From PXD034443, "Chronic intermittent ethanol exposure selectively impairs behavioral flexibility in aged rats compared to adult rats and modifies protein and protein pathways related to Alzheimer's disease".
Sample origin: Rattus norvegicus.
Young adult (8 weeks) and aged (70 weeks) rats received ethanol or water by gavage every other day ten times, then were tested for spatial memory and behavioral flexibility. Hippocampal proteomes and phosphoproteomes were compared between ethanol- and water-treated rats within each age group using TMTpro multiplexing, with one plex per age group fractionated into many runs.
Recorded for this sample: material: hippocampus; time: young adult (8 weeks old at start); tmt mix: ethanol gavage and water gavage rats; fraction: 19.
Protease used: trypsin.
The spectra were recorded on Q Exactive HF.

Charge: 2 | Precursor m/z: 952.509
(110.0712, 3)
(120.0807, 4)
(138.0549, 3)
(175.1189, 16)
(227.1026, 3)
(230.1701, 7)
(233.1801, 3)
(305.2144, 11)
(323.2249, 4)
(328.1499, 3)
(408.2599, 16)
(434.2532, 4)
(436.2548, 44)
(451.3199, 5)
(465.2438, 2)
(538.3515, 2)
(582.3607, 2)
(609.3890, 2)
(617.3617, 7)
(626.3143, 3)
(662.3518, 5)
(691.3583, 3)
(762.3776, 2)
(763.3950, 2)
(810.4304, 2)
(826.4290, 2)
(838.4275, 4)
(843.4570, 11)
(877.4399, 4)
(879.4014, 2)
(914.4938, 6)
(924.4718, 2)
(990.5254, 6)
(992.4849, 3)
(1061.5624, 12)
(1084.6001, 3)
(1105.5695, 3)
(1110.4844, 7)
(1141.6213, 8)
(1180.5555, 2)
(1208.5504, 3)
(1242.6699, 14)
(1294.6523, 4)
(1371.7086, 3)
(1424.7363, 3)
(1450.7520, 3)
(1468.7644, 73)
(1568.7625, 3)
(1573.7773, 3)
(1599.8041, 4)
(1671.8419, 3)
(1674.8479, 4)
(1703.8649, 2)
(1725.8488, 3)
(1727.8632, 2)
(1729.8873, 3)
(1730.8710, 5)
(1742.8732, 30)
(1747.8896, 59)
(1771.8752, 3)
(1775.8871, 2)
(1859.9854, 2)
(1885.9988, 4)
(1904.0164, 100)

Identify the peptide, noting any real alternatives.
1) (tmtpro)-MPETGGLAPETLLDR (confident)

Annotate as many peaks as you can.
175.12 y1; 617.36 y5; 843.46 y7; 914.49 y8; 1084.60 y10; 1141.62 y11; 1242.67 y12; 1371.71 y13; 1468.76 y14; 436.25 b1; 662.35 b3; 763.40 b4; 877.44 b6; 990.53 b7; 1061.56 b8; 1729.89 b14; 826.43 y7-NH3; 1450.75 y14-H2O; 408.26 a1; 1904.02 prec; 227.10 PE internal; 328.15 PET internal; 305.21 whole tag

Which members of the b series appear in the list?
b1, b3, b4, b6, b7, b8 and b14.

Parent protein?
non-specific serine/threonine protein kinase (Lmtk3, F1LSB5), residues 1040 to 1054; it is shared, with other genes numbering 1.